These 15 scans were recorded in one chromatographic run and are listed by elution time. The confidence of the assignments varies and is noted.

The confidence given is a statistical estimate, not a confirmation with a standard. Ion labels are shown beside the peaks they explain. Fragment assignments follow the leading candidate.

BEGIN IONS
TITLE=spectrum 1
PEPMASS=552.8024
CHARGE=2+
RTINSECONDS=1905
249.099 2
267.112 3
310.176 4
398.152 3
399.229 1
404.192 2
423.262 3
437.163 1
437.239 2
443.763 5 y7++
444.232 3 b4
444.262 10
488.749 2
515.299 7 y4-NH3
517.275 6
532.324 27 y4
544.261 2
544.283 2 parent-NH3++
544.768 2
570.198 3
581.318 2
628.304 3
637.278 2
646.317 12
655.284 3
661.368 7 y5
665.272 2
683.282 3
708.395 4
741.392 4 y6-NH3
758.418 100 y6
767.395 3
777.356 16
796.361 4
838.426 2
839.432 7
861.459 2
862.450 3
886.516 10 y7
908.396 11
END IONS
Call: MSKPETKQR - 30%; MKSPETKQR - 25%; something else - 45%
Probably co-isolated: EHMGDILYK, charge 2, m/z 553.28; its peaks: 267.112: b2 | 310.176: y2 | 398.152: b3 | 423.262: y3 | 570.198: b5 | 683.282: b6 | 708.395: y6

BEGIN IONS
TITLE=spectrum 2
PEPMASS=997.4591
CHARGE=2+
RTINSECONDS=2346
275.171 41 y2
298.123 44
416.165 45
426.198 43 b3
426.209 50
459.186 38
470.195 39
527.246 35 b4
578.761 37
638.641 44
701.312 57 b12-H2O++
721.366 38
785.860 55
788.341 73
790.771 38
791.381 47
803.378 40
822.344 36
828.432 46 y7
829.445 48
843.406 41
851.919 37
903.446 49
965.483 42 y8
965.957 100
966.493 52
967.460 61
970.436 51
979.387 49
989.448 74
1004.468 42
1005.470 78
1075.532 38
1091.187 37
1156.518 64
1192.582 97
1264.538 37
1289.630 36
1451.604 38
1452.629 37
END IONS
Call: VYYTM(ox)EPEHPVGNWQK - 90%
PTMs: oxidation on M5 | Order taken from the database: V1-Y3, M5-E8, P10-W14, Q15-K16

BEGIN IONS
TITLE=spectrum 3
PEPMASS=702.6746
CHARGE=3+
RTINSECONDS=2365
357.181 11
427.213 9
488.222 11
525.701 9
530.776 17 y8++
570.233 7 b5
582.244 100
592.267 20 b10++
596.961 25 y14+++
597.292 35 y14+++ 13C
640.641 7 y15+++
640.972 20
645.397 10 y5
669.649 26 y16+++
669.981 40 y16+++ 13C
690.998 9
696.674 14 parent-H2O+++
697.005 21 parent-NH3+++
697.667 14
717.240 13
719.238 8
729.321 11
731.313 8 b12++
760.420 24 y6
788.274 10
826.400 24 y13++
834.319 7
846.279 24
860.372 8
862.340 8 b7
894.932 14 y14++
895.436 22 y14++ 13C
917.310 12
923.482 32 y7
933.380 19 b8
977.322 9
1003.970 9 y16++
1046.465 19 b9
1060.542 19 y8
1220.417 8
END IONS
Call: VSMHDYEALHYDKEQLK - 99%
PTMs: none | Order taken from the database: Y6-E7, K13-K17

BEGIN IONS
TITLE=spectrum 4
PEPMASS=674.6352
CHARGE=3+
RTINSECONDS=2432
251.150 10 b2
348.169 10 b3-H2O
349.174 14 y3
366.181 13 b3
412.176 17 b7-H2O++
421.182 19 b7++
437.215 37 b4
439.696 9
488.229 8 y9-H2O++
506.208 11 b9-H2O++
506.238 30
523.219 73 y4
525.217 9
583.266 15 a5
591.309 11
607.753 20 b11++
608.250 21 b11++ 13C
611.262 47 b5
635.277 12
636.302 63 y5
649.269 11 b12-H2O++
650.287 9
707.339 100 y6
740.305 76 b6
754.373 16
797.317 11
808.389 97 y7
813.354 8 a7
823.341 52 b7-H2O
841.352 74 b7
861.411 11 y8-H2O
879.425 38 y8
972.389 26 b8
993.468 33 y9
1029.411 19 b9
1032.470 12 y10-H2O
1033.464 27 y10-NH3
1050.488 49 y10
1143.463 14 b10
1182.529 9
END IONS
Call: HLDAC(pam)ETMGNATAIC(pam)SDK - 99%
PTMs: propionamide on C5 and propionamide on C15 | Order taken from the database: H1-L2, S16-K18

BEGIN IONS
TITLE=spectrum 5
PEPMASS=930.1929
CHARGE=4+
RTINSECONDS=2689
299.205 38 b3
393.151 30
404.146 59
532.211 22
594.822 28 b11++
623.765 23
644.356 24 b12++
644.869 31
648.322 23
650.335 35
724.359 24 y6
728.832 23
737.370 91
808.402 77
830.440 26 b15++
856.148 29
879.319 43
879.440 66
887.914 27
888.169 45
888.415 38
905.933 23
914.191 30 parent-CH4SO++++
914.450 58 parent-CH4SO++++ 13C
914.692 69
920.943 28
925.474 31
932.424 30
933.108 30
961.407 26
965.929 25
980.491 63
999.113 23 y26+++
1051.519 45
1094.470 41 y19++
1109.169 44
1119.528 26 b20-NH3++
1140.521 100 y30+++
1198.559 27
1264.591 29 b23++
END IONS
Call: VAKPDLVHQEAVDKEESYESSGEHESLTM(ox)ESLK - 90%
PTMs: oxidation on M29 | Order taken from the database: V1-K3, P4-V7, H8-A11, D13-K14, E16-E23, H24-L27, T28-K33

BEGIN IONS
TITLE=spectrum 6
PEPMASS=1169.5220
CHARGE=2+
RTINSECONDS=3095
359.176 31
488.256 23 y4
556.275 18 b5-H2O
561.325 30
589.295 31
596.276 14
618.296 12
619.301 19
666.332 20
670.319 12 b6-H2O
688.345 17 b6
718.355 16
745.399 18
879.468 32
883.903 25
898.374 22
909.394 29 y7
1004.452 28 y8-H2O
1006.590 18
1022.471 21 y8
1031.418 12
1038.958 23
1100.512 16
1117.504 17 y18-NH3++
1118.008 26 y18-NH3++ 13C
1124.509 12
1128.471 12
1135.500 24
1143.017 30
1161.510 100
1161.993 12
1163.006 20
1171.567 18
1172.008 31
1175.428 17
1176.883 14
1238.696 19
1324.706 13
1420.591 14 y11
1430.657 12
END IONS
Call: SLMLENTEC(pam)HSIYEESPER - 90%
PTMs: propionamide on C9 | Order taken from the database: S1-N6, T7-E8, C9-S11, Y13-E15, S16-R19

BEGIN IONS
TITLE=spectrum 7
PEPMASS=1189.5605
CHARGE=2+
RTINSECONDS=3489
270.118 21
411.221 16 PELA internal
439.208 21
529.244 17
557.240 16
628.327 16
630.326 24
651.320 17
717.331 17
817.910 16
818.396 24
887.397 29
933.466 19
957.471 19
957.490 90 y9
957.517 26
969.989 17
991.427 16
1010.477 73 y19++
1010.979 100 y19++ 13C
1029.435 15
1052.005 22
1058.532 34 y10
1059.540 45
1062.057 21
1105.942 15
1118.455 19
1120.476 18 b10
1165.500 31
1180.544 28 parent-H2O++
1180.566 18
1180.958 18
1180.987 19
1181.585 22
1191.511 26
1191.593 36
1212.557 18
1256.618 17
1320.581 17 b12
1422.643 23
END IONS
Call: MQVPTAEEM(ox)SSLTPESSPELAK - 60%; something else - 40%

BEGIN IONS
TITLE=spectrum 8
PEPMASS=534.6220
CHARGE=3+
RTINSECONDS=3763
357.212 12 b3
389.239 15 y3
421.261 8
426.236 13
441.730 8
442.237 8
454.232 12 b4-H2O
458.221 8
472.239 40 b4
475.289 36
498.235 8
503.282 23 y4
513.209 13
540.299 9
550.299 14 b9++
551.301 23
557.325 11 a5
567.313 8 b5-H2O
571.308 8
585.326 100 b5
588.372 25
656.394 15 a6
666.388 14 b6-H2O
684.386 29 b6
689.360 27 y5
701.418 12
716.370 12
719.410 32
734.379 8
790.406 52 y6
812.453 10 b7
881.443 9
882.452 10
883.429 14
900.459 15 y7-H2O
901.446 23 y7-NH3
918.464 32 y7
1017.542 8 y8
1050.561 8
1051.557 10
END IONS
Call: KDLDLVQTWNLEK - 99%
PTMs: none | Order taken from the database: K1-L3, L11-K13

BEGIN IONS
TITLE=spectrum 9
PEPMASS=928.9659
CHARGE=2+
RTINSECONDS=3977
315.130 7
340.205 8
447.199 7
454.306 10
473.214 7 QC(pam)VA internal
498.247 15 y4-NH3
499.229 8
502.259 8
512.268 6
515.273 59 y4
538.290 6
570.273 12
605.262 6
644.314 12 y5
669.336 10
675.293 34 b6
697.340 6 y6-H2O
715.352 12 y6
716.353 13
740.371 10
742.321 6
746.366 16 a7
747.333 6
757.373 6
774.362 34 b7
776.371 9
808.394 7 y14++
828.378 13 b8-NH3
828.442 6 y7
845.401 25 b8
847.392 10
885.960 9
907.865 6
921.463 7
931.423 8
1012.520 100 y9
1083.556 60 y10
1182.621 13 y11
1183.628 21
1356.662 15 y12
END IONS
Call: VAAMQC(pam)VAPSIAEPGWR - 99%
PTMs: propionamide on C6 | Order taken from the database: V1-A3, M4-Q5, P9-S10, P14-R17

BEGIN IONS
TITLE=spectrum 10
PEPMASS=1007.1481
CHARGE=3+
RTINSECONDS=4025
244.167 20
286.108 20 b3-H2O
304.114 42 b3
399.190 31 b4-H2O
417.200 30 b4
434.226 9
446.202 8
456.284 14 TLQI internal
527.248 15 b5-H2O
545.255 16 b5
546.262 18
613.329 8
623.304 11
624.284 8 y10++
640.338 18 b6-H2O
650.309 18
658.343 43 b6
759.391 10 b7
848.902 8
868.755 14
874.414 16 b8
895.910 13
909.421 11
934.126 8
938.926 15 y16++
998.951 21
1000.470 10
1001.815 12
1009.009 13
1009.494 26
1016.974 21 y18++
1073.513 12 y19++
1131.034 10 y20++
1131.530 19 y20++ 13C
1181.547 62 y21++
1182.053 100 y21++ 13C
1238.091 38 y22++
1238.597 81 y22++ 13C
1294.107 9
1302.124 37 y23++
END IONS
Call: SDTLQITDLGVSGAREEFVETC(pam)PSEHK - 90%
PTMs: propionamide on C22 | Order taken from the database: S1-T3, G10-V11, S12-E17, F18-K27

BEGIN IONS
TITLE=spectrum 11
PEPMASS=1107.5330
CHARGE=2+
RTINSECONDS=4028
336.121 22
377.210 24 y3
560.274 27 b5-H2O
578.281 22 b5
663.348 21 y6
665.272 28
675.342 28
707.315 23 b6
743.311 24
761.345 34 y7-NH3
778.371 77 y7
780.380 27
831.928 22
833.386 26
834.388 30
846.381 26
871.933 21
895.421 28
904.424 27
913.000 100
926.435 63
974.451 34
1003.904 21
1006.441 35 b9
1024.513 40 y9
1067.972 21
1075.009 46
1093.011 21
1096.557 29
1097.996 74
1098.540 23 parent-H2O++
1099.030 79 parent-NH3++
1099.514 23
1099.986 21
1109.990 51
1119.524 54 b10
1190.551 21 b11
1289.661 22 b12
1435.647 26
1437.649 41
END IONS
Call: AYLTEENGQIAVFDATNTTR - 90%
PTMs: none | Order taken from the database: A1-E5, N7-Q9, A15-N17, T18-R20

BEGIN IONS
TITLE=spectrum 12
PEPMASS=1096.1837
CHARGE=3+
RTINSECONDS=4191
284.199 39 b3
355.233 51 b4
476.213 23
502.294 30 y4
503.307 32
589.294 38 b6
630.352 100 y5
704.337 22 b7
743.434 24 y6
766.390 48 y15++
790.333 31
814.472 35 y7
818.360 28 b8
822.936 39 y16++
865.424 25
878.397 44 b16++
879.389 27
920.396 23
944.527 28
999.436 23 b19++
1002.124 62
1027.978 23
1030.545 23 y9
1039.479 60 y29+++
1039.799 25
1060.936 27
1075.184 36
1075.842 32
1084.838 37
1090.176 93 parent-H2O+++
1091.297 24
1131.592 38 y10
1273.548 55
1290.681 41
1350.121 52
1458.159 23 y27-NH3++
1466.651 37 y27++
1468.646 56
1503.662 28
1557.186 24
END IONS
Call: AVLASM(ox)DNENMHTPDIGGQGTTSEAIQDVIR - 65%; AVLASMDNENM(ox)HTPDIGGQGTTSEAIQDVIR - 25%

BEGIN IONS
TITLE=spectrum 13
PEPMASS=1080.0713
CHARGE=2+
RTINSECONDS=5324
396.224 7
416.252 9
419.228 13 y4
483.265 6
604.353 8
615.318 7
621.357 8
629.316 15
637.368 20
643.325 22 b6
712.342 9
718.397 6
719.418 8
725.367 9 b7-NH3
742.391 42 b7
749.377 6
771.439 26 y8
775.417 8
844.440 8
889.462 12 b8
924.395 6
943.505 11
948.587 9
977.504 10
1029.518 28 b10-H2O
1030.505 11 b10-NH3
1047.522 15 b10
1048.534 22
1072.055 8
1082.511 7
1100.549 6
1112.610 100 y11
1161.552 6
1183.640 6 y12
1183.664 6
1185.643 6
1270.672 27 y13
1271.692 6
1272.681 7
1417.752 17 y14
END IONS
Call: INC(pam)VAAVFSAPPFPAAIGSQK - 90%
PTMs: propionamide on C3 | Order taken from the database: I1-A6, P11-F13, P14-I17, G18-K21

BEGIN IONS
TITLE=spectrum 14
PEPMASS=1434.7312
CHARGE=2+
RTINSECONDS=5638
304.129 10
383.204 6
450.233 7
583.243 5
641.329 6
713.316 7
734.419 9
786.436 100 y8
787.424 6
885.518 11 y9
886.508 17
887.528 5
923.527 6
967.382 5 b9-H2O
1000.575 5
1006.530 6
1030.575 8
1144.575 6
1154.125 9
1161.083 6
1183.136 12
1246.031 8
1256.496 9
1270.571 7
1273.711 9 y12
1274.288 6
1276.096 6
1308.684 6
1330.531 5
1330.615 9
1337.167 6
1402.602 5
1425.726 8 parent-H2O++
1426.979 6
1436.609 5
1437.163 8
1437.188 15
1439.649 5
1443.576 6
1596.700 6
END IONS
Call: YNTDAM(ox)TTAVALNNVQFLVPIDGGVTK - 60%; something else - 40%

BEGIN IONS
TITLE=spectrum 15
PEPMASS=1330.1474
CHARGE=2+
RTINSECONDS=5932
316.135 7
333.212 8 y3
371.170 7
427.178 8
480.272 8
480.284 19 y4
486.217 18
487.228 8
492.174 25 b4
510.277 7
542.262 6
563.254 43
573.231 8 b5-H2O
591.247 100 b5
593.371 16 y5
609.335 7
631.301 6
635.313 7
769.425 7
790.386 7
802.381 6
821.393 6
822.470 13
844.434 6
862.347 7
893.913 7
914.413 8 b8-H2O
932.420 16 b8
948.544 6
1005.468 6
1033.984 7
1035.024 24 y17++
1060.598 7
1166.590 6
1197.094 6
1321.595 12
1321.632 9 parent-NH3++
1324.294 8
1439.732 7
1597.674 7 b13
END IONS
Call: C(pam)STEVPLMC(pam)VNYDQLDLLFVSK - 90%
PTMs: propionamide on C1 and propionamide on C9 | Order taken from the database: C1-E4, P6-M8, C9-D13, Q14-L17, V20-K22

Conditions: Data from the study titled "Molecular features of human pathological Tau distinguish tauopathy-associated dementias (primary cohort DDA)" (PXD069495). The analysed material came from Homo sapiens. Recorded for this sample: material: cerebral cortex; clinical group: chronic traumatic encephalopathy; extract: sarkosyl-insoluble fraction. Proteins were subjected to digestion with trypsin. The instrument was timsTOF Pro.